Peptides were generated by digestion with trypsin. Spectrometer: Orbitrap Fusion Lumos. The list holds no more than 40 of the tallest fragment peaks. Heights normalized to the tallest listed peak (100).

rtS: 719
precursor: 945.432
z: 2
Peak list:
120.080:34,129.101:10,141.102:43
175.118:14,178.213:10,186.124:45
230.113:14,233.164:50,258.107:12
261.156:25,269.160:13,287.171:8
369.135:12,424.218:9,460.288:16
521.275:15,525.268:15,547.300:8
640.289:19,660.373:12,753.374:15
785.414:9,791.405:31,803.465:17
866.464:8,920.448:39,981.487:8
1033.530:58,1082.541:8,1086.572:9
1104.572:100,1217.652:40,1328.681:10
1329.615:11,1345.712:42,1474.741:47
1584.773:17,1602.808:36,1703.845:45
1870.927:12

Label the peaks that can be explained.
imm F at 120.08; y1-H2O at 129.10; a2 at 233.16; b2 at 261.16; y3 at 424.22; y4 at 525.27; y5 at 640.29; y6 at 753.37; y7 at 866.46; y8 at 981.49; y9 at 1082.54; y11 at 1329.62

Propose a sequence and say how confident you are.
{"FIGDQSC(cam)TDILDTYNK": "99%"}